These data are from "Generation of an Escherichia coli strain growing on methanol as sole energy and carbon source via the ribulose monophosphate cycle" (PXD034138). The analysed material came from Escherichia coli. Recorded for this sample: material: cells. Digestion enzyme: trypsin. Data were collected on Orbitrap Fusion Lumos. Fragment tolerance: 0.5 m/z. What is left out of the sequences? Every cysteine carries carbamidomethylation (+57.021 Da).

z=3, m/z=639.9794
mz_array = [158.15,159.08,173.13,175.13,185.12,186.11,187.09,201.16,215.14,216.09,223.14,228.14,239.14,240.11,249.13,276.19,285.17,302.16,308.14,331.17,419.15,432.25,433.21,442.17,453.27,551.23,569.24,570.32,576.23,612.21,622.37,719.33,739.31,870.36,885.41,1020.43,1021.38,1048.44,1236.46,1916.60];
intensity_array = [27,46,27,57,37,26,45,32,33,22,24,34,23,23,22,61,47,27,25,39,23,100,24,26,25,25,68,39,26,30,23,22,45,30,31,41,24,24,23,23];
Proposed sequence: GEDLREQGYMGLHTVGR
Chance of being right: 0.99
Close rivals: none found
Mods: none | Formula: C80H128N26O27S | Precursor mass error: +0.0 ppm | Share of listed intensity explained: 53% | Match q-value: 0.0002 | Organism: Escherichia coli | Precursor neutral mass: 1916.916 Da | Order taken from the database: G1-E2, L4-G8, V15-G16
Fragment annotation:
158.15	y1-NH3
159.08	a2
175.13	y1
187.09	b2
215.14	y2-NH3
285.17	y5²⁺
302.16	b3
331.17	y3
432.25	y4
433.21	y4+i
551.23	y5-H2O
569.24	y5
576.23	b16-H2O³⁺ or b16-NH3³⁺
739.31	y7
870.36	y8
885.41	b8
1048.44	b9
1236.46	b11